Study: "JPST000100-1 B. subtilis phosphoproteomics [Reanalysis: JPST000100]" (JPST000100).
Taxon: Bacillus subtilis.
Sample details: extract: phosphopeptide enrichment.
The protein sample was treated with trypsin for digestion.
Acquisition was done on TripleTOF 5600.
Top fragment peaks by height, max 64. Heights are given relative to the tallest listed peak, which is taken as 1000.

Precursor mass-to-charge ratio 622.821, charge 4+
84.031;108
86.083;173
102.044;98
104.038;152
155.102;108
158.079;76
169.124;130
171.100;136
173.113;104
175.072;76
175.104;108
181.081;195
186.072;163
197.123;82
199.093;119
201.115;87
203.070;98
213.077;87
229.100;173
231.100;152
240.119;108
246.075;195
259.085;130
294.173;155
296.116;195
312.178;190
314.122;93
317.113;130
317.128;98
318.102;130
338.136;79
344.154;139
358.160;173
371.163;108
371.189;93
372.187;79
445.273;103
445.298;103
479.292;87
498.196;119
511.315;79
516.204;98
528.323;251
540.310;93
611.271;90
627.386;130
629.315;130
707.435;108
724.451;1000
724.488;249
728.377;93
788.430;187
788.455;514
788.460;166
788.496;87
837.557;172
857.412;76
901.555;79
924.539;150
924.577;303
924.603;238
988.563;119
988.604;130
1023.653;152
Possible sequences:
1. MADPTIVEEVMNAVSIPVM[+15.9949]AKAR (60%)
Precursor neutral mass: 2487.255 Da
Marked peaks: y4 445.298; y7 788.455; y9 988.563; b5 516.204; b7 728.377; b8 857.412; y7-CH4SO 724.451; b5-H2O 498.196